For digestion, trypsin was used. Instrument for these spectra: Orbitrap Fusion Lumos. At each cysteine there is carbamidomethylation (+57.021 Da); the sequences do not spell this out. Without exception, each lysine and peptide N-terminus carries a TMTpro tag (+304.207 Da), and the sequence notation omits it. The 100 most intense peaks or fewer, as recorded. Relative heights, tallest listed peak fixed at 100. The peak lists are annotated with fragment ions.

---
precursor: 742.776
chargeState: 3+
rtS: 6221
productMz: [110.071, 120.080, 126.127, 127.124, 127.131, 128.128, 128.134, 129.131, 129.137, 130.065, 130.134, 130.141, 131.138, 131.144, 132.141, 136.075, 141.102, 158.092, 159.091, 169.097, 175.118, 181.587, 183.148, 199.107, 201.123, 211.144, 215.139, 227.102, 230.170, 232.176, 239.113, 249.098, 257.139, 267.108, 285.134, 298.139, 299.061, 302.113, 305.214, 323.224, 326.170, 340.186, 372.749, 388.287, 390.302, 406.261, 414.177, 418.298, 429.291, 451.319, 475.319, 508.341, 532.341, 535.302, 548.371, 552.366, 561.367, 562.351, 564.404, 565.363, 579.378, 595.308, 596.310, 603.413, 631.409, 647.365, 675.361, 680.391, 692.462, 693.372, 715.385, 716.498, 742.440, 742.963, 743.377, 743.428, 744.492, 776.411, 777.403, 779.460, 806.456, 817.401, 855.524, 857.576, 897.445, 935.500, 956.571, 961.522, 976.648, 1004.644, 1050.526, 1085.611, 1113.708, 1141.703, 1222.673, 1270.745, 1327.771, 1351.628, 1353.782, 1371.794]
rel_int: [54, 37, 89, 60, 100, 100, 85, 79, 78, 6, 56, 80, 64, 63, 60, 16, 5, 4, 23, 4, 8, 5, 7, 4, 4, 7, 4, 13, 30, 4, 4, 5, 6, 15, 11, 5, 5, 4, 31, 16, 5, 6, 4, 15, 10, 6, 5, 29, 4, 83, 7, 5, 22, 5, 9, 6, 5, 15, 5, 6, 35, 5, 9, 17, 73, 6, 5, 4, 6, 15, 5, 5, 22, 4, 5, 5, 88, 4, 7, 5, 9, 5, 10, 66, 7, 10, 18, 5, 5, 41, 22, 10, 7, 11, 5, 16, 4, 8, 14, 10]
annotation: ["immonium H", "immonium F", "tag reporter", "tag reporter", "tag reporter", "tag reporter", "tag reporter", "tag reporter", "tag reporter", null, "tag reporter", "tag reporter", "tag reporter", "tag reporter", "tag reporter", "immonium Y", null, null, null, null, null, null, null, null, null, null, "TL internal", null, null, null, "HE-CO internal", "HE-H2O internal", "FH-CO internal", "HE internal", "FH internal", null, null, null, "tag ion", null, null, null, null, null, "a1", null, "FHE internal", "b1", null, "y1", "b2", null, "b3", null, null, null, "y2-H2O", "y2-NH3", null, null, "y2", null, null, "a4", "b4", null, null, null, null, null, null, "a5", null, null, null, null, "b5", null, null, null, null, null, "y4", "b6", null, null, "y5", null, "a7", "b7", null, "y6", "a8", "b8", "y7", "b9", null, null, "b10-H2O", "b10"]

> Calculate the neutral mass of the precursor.
The value is 2225.306 Da, the product of (m/z − 1.00728) and 3.

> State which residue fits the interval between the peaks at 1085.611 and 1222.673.
Difference 137.062, in line with histidine (H) (residue mass 137.059).

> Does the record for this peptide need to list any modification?
Nope.

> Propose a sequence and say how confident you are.
IGGVILFHETLYQK
Match confidence: 0.98
Not ruled out: -

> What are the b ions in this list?
b1, b2, b3, b4, b5, b6, b7, b8, b9 and b10.

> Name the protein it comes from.
Fructose-bisphosphate aldolase A (Aldoa, P05064), residues 74 to 87 (other genes whose proteins hold it: 2).

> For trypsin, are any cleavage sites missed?
No, none.

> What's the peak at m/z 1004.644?
The signal at m/z 1004.644 corresponds to b7, namely the first 7 residues (IGGVILF), charge 1+.